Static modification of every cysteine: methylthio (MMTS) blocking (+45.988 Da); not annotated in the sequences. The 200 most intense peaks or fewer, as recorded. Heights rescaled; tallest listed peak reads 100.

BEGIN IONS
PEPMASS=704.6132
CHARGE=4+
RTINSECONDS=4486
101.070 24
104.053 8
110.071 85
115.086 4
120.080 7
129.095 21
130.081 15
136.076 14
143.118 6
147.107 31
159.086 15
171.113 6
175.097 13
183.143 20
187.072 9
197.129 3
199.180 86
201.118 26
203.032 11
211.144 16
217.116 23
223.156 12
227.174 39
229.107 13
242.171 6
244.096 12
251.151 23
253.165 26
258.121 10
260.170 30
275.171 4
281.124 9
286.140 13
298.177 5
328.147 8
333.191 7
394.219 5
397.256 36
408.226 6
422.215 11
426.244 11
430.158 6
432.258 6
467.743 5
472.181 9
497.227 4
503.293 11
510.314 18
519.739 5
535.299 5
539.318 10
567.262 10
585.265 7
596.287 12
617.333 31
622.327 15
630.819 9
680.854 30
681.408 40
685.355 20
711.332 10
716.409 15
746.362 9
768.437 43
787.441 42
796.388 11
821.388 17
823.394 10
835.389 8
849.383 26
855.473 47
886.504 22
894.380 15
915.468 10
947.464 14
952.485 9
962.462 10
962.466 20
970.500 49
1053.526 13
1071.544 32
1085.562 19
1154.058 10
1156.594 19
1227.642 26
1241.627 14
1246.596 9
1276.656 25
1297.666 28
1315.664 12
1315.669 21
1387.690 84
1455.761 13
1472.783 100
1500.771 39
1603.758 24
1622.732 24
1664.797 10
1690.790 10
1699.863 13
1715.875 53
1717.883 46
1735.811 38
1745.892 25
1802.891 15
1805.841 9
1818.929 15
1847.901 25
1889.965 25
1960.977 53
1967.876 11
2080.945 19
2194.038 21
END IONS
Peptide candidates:
- LLINNNEIPLSQLPFTDSSGNIHIK with a calcium ion in place of two protons (+37.947 Da); the site is not settled - 40%
- other - 60%
Neutral mass: 2814.424 Da
Fragment annotation:
m/z 397.256: y3
m/z 681.408: y6
m/z 768.437: y7
m/z 855.473: y8
m/z 970.500: y9
m/z 1071.544: y10
m/z 1315.664: y12
m/z 227.174: b2
m/z 849.383: b7
m/z 962.462: b8
m/z 1387.690: b12
m/z 1500.771: b13
m/z 1960.977: b17
m/z 952.485: y9-H2O
m/z 1053.526: y10-H2O
m/z 1297.666: y12-H2O
m/z 1241.627: b11-H2O
m/z 199.180: a2
m/z 821.388: a7
m/z 1472.783: a13
m/z 298.177: PLS internal
m/z 422.215: GNIH internal
m/z 539.318: PLSQL internal
m/z 101.070: immonium Q
m/z 110.071: immonium H
m/z 120.080: immonium F

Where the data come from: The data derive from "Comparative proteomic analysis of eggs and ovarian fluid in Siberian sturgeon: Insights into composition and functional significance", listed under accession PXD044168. The biological source of the sample is Acipenser baerii. Protein cleavage by trypsin. Spectra from Orbitrap Exploris 480.